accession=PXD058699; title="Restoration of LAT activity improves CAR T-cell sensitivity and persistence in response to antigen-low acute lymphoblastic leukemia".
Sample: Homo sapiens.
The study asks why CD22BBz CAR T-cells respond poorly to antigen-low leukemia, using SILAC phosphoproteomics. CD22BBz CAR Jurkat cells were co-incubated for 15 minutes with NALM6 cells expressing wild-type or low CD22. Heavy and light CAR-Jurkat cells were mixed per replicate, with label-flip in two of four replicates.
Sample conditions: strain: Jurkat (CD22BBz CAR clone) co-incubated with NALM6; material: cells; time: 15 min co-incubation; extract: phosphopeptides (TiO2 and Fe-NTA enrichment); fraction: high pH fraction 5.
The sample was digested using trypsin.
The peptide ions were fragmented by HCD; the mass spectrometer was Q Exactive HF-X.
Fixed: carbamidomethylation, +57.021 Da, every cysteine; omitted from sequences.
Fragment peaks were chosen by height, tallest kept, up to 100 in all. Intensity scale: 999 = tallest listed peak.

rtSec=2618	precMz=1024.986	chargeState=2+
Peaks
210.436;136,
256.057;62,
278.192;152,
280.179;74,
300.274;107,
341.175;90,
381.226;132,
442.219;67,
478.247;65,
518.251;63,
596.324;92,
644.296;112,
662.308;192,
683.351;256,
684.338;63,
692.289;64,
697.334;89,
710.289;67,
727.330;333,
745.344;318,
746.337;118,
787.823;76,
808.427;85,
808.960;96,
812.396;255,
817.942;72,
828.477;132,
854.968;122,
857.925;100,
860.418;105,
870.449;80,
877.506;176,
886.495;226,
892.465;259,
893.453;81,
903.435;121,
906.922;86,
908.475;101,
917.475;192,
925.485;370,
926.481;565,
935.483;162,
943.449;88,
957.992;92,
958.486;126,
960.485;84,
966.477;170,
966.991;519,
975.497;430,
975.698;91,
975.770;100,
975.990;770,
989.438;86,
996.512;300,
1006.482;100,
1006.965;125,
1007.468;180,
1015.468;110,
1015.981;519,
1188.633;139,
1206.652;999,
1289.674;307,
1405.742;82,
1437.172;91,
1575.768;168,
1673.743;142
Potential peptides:
1. ENK(+4.03)GNDT(+79.97)PLALESTNTEK(+4.03)	0.99
Mods: a SILAC label on K3, phosphorylation on T7 and a SILAC label on K18
Theoretical neutral mass: 2047.9551 Da
Share of listed intensity explained: 47%
Bond coverage: 11 of 17
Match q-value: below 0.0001
Source protein: E3 ubiquitin-protein ligase HUWE1 (HUWE1, Q7Z6Z7)
Protein positions: 1716-1733
Protein's organism: Homo sapiens
Observed mass: 2047.957 Da
Order not shown by the fragments: E1-N2, G4-D6, P8-L9, T14-N15, E17-K18
What each peak is: y11 = 1206.652 | p-H3PO4²⁺ = 975.990 | p-H2O²⁺ = 1015.981 | y8 = 925.485 | b13²⁺ = 727.330 | b7-H3PO4 = 745.344 | y12-H3PO4 = 1289.674 | y9 = 996.512 | y6 = 683.351 | y7 = 812.396 | b6 = 662.308 | y15-H3PO4 = 1575.768 | y15 = 1673.743 | y11-H2O = 1188.633 | y3 = 381.226 | y16²⁺ = 903.435 | b6-H2O = 644.296 | y5 = 596.324 | y2 = 280.179 | y4-NH3 = 478.247